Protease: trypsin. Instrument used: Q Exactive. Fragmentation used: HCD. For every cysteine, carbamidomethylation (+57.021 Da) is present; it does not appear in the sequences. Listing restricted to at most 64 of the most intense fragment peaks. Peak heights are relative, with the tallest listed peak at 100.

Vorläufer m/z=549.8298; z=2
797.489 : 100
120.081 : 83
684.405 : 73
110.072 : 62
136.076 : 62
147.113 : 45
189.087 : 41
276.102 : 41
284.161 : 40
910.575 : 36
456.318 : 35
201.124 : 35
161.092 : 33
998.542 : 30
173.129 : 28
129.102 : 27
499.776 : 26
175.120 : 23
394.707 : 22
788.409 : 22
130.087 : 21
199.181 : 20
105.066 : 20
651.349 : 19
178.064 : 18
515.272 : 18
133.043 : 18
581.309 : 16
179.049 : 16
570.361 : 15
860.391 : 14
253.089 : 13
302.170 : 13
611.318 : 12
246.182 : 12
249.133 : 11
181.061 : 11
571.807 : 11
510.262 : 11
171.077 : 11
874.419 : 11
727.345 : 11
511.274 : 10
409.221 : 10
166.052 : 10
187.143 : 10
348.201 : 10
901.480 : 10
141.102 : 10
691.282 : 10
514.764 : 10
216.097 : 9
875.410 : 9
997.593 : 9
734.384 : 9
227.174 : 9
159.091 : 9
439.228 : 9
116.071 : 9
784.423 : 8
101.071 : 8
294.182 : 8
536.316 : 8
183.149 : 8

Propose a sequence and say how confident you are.
1. TSILNNPIVK (0.99)

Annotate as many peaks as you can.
{"147.11": "y1 +K", "246.18": "y2 +V", "456.32": "y4 +PI", "570.36": "y5 +N", "684.41": "y6 +N", "797.49": "y7 +L", "910.58": "y8 +I", "189.09": "b2 +TS", "302.17": "b3 +I", "129.10": "y1-H2O", "130.09": "y1-NH3", "171.08": "b2-H2O", "284.16": "b3-H2O", "161.09": "a2", "439.23": "LNNP internal"}

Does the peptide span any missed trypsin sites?
No missed cleavages.